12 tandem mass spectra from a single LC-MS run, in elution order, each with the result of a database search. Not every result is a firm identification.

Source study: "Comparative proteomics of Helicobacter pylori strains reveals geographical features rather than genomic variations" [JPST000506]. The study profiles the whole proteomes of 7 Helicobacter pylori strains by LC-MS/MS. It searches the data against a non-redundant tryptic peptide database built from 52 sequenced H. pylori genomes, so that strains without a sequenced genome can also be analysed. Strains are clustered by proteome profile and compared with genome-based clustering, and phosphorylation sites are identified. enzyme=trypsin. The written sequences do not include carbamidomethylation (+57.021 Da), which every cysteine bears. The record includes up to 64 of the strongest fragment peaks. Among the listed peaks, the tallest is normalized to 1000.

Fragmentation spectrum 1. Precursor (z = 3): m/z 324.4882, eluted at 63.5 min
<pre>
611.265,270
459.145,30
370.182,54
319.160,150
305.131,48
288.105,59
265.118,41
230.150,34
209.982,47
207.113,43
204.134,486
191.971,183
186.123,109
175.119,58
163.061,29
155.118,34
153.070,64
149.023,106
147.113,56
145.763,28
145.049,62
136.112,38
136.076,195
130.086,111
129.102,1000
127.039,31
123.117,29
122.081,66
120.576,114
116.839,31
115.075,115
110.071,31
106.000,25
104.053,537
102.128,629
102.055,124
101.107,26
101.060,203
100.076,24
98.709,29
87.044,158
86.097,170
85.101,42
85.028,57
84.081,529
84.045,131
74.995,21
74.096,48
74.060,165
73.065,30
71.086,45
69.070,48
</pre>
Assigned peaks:
- 147.113: y1
- 74.060: y1^2
- 204.134: y2
- 319.160: y3
- 611.265: y5
- 370.182: y6^2
- 129.102: y1-H2O
- 130.086: y1-NH3
- 186.123: y2-H2O
- 84.045: imm. E-H2O
- 84.081: imm. K-NH3
- 101.107: imm. K
- 102.055: imm. E
- 104.053: imm. M
- 136.076: imm. Y
Peptide: MTKYEDGK
Reliability: 98%
Formula: C41H66N10O15S; Monoisotopic mass: 970.4430 Da; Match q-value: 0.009

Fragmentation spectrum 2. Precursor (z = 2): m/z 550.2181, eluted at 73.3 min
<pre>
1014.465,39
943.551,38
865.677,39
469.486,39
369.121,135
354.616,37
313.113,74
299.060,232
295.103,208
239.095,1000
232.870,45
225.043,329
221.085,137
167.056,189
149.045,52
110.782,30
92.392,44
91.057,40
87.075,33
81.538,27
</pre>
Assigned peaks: none made
Peptide: no peptide assigned

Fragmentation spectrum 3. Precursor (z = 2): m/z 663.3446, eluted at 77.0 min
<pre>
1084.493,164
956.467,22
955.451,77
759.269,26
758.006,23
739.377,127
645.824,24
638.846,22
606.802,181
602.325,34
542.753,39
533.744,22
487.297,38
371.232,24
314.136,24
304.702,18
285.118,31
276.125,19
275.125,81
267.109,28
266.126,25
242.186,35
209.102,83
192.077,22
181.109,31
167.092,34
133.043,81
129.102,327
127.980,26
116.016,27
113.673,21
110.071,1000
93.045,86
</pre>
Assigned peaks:
- 487.297: y4
- 602.325: y5
- 739.377: y6
- 955.451: y8
- 1084.493: y9
- 542.753: y9^2
- 606.802: y10^2
- 242.186: b2
- 371.232: b3
- 533.744: y9-H2O^2
- 110.071: imm. H
Peptide: IKETDHDQAIR
Reliability: 99%
Formula: C55H92N18O20; Monoisotopic mass: 1324.6735 Da; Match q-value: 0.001

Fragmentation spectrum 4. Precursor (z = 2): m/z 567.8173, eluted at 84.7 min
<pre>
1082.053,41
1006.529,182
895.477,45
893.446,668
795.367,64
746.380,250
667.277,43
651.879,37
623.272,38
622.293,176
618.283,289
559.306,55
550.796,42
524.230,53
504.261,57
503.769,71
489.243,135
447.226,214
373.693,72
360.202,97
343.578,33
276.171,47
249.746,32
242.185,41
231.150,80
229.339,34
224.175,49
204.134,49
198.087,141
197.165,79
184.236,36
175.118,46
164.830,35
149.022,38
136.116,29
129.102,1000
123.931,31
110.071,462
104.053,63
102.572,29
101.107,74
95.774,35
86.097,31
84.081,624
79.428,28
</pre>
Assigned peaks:
- 175.118: y1
- 360.202: y3
- 489.243: y4
- 618.283: y5
- 746.380: y6
- 373.693: y6^2
- 893.446: y7
- 447.226: y7^2
- 1006.529: y8
- 503.769: y8^2
- 242.185: b2
- 224.175: b2-H2O
- 101.107: a1
- 559.306: parent-NH3^2
- 84.081: imm. K-NH3
- 86.097: imm. L/I
Peptide: KLFKEENAR
Reliability: 99%
Formula: C50H83N15O15; Monoisotopic mass: 1133.6193 Da; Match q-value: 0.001

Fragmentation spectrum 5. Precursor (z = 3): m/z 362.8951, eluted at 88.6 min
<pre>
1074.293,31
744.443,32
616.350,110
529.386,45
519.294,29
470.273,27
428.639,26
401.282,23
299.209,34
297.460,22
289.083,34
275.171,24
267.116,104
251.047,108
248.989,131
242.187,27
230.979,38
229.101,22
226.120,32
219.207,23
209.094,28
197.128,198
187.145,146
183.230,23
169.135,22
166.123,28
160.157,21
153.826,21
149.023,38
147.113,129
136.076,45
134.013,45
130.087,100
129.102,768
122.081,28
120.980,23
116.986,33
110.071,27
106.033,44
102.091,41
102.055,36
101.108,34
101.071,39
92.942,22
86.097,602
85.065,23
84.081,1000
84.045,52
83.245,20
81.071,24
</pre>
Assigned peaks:
- 147.113: y1
- 275.171: y2
- 519.294: y4
- 616.350: y5
- 744.443: y6
- 129.102: y1-H2O
- 130.087: y1-NH3
- 101.108: a1
- 84.045: imm. Q-NH3
- 84.081: imm. K-NH3
- 86.097: imm. L/I
- 101.071: imm. Q
Peptide: KTIKPMLQK
Reliability: 90%
Formula: C49H91N13O12S; Monoisotopic mass: 1085.6631 Da; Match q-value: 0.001

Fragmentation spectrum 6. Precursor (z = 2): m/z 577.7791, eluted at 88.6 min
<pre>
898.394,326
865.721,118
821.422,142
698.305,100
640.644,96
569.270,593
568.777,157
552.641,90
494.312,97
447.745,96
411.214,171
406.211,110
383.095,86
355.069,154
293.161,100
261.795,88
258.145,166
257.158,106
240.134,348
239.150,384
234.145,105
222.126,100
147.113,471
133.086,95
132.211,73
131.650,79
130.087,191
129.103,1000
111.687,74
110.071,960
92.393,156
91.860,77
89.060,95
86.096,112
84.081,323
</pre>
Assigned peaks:
- 147.113: y1
- 406.211: y3
- 569.270: y4
- 698.305: y5
- 898.394: y7
- 257.158: b2
- 129.103: y1-H2O
- 130.087: y1-NH3
- 258.145: y2-NH3
- 239.150: b2-H2O
- 240.134: b2-NH3
- 568.777: parent-H2O^2
- 84.081: imm. K-NH3
Peptide: QKAEEYMQK
Reliability: 99%
Formula: C49H79N13O17S; Monoisotopic mass: 1153.5438 Da; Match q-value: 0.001

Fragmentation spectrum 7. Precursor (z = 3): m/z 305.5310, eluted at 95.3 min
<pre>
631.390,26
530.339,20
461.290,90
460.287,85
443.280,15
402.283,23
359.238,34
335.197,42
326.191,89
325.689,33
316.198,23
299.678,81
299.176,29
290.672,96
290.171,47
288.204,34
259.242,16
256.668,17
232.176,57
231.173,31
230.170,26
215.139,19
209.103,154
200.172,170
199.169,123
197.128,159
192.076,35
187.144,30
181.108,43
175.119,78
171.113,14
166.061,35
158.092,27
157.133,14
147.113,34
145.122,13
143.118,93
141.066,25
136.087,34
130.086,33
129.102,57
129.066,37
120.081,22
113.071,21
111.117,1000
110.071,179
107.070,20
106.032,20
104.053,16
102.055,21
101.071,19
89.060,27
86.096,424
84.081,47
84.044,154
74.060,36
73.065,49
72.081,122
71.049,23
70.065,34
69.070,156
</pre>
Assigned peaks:
- 175.119: y1
- 402.283: y3
- 530.339: y4
- 631.390: y5
- 316.198: y5^2
- 171.113: b2
- 158.092: y1-NH3
- 143.118: a2
- 72.081: imm. V
- 74.060: imm. T
- 84.044: imm. Q-NH3
- 84.081: imm. K-NH3
- 86.096: imm. L/I
- 101.071: imm. Q
Peptide: AVLTQVKR
Reliability: 75%

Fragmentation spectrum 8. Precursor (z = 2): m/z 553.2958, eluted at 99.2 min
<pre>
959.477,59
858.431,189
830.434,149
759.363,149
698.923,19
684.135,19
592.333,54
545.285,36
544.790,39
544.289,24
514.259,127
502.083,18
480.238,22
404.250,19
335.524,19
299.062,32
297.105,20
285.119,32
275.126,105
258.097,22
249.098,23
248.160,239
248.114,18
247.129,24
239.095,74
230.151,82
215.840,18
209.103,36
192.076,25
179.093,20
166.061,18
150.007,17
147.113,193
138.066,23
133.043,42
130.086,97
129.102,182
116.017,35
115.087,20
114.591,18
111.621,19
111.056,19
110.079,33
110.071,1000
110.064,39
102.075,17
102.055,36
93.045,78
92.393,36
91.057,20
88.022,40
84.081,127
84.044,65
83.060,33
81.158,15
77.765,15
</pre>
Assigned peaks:
- 147.113: y1
- 248.160: y2
- 404.250: y4
- 592.333: y6
- 514.259: b4
- 759.363: b7
- 858.431: b8
- 959.477: b9
- 480.238: b9^2
- 129.102: y1-H2O
- 130.086: y1-NH3
- 230.151: y2-H2O
- 830.434: a8
- 544.289: parent-H2O^2
- 84.044: imm. E-H2O
- 84.081: imm. K-NH3
- 102.055: imm. E
Peptide: RELDTSGVTK
Reliability: 99%
Formula: C45H80N14O18; Monoisotopic mass: 1104.5775 Da; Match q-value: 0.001

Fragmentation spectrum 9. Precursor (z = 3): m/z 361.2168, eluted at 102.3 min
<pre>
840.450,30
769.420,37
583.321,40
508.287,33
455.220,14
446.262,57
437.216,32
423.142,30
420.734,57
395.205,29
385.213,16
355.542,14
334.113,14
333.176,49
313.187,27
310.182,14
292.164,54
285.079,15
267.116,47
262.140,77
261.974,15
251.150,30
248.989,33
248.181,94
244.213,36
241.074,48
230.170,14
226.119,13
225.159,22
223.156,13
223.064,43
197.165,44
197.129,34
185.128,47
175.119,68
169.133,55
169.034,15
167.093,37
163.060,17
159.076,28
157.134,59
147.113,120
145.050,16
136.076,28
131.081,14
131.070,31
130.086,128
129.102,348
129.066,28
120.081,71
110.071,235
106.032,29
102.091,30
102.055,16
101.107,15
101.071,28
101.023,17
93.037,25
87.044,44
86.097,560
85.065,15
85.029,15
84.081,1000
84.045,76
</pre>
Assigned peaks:
- 147.113: y1
- 262.140: y2
- 333.176: y3
- 167.093: y3^2
- 446.262: y4
- 583.321: y5
- 292.164: y5^2
- 769.420: y7
- 385.213: y7^2
- 840.450: y8
- 420.734: y8^2
- 129.102: y1-H2O
- 130.086: y1-NH3
- 225.159: b2-NH3
- 310.182: b6-NH3^2
- 101.107: a1
- 355.542: parent-NH3^3
- 395.205: int(ASVH)
- 437.216: int(HLAD)
- 84.081: imm. K-NH3
- 86.097: imm. L/I
- 110.071: imm. H
Peptide: KIASVHLADK
Reliability: 99%
Formula: C48H84N14O14; Monoisotopic mass: 1080.6291 Da; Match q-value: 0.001

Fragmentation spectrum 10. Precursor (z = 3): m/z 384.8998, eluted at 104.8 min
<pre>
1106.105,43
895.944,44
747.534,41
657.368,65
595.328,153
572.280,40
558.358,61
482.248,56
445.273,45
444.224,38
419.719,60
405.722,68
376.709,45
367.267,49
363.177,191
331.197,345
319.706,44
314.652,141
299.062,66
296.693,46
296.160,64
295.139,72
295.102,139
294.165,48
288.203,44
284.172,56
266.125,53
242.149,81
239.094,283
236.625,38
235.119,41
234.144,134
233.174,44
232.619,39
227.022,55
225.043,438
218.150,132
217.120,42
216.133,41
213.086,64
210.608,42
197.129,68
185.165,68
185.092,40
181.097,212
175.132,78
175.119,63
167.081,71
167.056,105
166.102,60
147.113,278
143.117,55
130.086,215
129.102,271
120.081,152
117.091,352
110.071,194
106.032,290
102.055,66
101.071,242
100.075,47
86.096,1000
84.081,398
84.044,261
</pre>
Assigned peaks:
- 147.113: y1
- 218.150: y2
- 445.273: y4
- 558.358: y5
- 294.165: b2
- 482.248: b4
- 595.328: b5
- 129.102: y1-H2O
- 130.086: y1-NH3
- 232.619: b4-H2O^2
- 84.044: imm. Q-NH3
- 84.081: imm. K-NH3
- 86.096: imm. L/I
- 101.071: imm. Q
- 110.071: imm. H
Peptide: RHTSLIQVAK
Reliability: 90%
Formula: C50H89N17O14; Monoisotopic mass: 1151.6775 Da; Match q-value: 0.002

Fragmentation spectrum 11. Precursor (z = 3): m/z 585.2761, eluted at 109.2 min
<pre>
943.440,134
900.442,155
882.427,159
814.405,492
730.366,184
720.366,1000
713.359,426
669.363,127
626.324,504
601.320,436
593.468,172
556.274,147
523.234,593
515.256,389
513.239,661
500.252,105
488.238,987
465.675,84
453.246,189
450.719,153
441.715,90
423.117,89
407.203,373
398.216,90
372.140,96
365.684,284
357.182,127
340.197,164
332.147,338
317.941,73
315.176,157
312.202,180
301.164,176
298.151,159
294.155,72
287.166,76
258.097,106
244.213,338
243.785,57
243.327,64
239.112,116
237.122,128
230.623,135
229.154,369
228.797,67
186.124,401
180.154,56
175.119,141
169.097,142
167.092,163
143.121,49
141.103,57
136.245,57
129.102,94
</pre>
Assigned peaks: none made
Peptide: unidentified

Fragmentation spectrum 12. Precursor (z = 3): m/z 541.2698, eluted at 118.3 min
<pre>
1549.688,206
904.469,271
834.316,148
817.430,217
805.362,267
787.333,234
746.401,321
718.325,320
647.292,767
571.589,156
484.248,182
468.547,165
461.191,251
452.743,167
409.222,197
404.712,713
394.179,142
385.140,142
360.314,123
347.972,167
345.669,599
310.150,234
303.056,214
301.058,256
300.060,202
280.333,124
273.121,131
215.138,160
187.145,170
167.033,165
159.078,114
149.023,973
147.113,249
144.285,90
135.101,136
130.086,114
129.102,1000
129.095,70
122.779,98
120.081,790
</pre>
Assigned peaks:
- 147.113: y1
- 746.401: y7
- 817.430: y8
- 409.222: y8^2
- 904.469: y9
- 452.743: y9^2
- 484.248: y14^3
- 647.292: b7
- 718.325: b8
- 805.362: b9
- 129.102: y1-H2O
- 130.086: y1-NH3
- 787.333: b9-H2O
- 394.179: b9-H2O^2
- 273.121: int(SAGG)
- 120.081: imm. F
Peptide: GGGRGDFASAGGKDIEK
Reliability: 90%
Formula: C67H108N22O25; Monoisotopic mass: 1620.7856 Da; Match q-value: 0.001